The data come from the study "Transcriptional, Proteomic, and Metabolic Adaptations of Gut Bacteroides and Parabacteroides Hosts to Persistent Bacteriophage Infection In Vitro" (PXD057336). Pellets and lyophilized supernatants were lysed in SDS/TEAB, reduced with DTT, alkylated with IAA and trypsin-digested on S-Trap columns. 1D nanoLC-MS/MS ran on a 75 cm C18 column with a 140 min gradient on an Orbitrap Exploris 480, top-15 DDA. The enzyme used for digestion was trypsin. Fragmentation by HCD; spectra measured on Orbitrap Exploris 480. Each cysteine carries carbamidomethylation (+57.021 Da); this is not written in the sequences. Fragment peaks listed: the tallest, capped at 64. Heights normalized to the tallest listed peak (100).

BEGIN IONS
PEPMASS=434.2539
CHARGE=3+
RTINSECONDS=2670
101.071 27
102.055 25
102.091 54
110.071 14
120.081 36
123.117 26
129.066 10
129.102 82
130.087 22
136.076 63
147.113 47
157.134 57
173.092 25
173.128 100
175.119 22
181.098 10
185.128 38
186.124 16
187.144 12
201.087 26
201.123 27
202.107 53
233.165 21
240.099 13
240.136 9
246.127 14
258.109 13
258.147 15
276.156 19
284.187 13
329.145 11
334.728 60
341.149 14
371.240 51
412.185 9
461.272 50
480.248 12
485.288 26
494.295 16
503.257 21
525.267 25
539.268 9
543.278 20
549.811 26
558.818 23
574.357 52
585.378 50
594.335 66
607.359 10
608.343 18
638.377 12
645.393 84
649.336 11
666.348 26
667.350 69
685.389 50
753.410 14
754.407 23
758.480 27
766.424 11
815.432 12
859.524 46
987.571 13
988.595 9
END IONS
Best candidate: IAEQTLALGKEK
Assignment confidence: 99%
Modifications: none | Molecular formula: C57H101N15O19 | Backbone bonds with an ion: 10 of 11 | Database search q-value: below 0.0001 | Order taken from the database: G9-K10
Ion assignments: [(645.39, "y6"), (129.10, "y1-H2O"), (594.34, "y11++"), (157.13, "a2"), (574.36, "y5"), (461.27, "y4"), (147.11, "y1"), (859.52, "y8"), (185.13, "b2"), (101.07, "imm(Q)"), (758.48, "y7"), (549.81, "y10-H2O++"), (485.29, "y9-H2O++"), (525.27, "b5-H2O"), (102.06, "imm(E)"), (558.82, "y10++"), (130.09, "y1-NH3"), (543.28, "b5"), (276.16, "y2"), (494.30, "y9++"), (258.15, "y2-H2O"), (329.15, "internal AEQ")]